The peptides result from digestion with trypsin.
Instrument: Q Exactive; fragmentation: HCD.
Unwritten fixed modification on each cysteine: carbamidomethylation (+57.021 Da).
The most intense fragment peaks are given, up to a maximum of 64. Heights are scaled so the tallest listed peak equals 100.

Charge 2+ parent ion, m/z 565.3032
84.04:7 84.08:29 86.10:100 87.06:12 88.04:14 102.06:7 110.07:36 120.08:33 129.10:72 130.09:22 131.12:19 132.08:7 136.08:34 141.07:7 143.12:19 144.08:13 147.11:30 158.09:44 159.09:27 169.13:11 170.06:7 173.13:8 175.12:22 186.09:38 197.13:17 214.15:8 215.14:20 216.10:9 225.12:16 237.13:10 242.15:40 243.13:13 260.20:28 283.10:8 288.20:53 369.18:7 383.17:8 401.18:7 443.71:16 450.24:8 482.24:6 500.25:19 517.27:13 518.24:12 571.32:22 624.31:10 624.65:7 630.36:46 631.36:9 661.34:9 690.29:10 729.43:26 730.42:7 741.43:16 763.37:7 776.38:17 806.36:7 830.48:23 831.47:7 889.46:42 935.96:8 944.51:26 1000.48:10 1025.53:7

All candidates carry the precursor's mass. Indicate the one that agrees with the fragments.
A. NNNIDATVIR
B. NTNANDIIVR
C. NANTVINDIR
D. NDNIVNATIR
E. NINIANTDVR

Result: C, NANTVINDIR.

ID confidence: 99%
Assigned peaks: 86.10 imm(L/I), 87.06 a1, 88.04 imm(D), 158.09 a2, 175.12 y1, 186.09 b2, 283.10 b3-17, 288.20 y2, 383.17 b4-18, 401.18 b4, 482.24 b5-18, 500.25 b5, 517.27 y4, 630.36 y5, 729.43 y6, 830.48 y7, 944.51 y8